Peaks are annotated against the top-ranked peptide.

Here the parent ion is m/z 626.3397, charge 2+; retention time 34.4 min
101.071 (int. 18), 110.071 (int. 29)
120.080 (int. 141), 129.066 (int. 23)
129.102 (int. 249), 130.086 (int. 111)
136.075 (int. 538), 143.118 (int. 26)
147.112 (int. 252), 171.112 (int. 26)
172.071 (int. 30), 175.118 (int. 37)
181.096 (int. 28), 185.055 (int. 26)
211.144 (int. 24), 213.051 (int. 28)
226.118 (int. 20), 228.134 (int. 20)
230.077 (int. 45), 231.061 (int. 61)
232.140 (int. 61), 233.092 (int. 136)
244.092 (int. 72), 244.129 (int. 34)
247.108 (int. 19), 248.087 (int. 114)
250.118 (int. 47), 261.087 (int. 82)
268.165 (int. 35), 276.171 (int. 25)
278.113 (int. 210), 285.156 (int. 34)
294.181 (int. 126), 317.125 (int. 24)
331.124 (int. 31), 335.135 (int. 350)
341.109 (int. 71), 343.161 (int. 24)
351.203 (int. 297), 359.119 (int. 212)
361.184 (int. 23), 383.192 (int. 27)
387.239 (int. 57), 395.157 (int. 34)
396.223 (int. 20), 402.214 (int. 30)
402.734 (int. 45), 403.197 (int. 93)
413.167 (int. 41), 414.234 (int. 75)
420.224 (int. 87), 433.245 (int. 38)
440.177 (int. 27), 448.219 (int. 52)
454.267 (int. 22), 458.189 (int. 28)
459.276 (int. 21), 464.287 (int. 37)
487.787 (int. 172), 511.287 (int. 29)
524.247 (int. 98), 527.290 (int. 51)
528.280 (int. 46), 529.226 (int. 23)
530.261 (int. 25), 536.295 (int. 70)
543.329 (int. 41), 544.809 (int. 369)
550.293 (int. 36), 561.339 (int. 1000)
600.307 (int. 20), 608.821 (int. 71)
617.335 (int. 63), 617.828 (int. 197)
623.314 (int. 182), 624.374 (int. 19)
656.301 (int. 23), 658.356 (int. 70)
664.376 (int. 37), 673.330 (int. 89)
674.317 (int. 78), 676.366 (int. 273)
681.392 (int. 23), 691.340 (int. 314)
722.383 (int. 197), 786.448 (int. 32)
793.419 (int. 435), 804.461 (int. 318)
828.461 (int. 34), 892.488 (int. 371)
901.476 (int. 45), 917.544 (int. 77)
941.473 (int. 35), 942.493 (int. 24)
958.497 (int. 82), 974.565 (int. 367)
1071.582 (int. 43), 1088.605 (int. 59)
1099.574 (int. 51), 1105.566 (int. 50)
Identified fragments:
y1 +K	147.112
y2 +F	294.181
y3 +G	351.203
y4 +L	464.287
y5 +P	561.339
y6 +D	676.366
y7 +K	804.461
y7(2+)	402.734
y8 +L	917.544
y8(2+)	459.276
y9 +G	974.565
y9(2+)	487.787
y10 +N	1088.605
y10(2+)	544.809
b2 +YN	278.113
b3 +G	335.135
b4 +L	448.219
b6 +KD	691.340
b8 +PL	901.476
b9 +G	958.497
b10 +F	1105.566
y1-H2O	129.102
y1-NH3	130.086
y2-H2O	276.171
y6-H2O	658.356
y7-H2O	786.448
y10-NH3	1071.582
y10-NH3(2+)	536.295
b2-NH3	261.087
b3-H2O	317.125
b6-H2O	673.330
b6-NH3	674.317
b9-NH3	941.473
a2	250.118
a4	420.224
precursor-H2O(2+)	617.335
precursor-NH3(2+)	617.828
int. GL-CO	143.118
int. GL	171.112
int. NG	172.071
int. PL	211.144
int. KD	244.129
int. PLG	268.165
int. NGL	285.156
int. DPLG	383.192
int. GLKD	414.234
int. LKDP	454.267
Imm-F	120.080
Imm-Y	136.075
Likeliest peptide: YNGLKDPLGFK
How sure: 0.99
Could also be: none
PTMs: none
Matched intensity: 67%
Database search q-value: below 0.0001
Residues whose order the peaks leave open: none

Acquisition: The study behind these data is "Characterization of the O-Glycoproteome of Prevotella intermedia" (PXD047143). Sampled organism(s): Prevotella intermedia ATCC 25611 = DSM 20706. Conditions of this sample: strain: ATCC 25611. Proteins were subjected to digestion with trypsin. MS instrument: Orbitrap Fusion Lumos.